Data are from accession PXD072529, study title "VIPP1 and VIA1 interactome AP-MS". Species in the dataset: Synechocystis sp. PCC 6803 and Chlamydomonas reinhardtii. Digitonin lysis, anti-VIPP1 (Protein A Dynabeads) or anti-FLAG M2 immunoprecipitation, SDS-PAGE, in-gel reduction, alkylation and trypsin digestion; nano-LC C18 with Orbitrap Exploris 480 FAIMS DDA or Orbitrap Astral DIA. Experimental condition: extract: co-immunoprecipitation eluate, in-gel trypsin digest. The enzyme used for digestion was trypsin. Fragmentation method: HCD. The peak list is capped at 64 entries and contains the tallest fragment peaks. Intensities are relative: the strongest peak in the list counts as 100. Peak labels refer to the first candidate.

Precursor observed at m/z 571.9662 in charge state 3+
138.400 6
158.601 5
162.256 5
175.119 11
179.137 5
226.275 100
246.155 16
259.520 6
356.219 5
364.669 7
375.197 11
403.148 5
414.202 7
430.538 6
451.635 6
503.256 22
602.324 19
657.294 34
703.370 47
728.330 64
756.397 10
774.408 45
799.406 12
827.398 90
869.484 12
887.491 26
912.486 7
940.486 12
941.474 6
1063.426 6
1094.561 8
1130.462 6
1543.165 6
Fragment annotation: 175.119 (y1), 246.155 (y2), 364.669 (b7^2+), 375.197 (y3), 414.202 (b8^2+), 503.256 (y4), 602.324 (y5), 657.294 (b6), 703.370 (y6), 728.330 (b7), 756.397 (y7-H2O), 774.408 (y7), 799.406 (a8), 827.398 (b8), 869.484 (y8-H2O), 887.491 (y8), 912.486 (a9), 940.486 (b9), 1094.561 (b11-H2O)
Candidate sequences:
* NRAEADAVLATVQEAR (prob. 99%)
Precursor mass error: -2.2 ppm; Organism: Chlamydomonas reinhardtii; Neutral mass: 1712.877 Da